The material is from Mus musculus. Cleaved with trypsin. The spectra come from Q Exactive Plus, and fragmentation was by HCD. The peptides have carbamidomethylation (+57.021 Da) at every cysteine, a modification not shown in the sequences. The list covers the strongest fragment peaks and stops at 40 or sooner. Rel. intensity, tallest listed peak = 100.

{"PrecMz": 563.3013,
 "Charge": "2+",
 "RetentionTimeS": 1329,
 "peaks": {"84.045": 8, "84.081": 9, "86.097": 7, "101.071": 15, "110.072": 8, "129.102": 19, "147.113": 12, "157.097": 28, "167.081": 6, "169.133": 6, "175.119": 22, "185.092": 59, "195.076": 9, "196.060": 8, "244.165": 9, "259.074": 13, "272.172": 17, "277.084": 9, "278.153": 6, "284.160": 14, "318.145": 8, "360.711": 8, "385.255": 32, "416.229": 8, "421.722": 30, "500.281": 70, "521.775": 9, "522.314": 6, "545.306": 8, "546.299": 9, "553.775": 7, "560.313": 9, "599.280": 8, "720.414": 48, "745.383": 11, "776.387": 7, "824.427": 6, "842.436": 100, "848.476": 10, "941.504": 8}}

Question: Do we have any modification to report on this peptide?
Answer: Negative.

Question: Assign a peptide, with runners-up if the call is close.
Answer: SPVPSQQASPK (99%)

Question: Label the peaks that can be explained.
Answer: y8 (842.44); b2 (185.09); y8^2+ (421.72); a2 (157.10); y1-H2O (129.10); Imm-Q (101.07); b3 (284.16); y1 (147.11); y7 (745.38); Imm-K-NH3 (84.08); y2 (244.17); y9 (941.50); int PSQQAS (599.28); Imm-Q-NH3 (84.05); y8-H2O (824.43); b2-H2O (167.08)

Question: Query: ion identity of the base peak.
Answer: m/z 842.436: y8, the last 8 residues (PSQQASPK), charge 1+.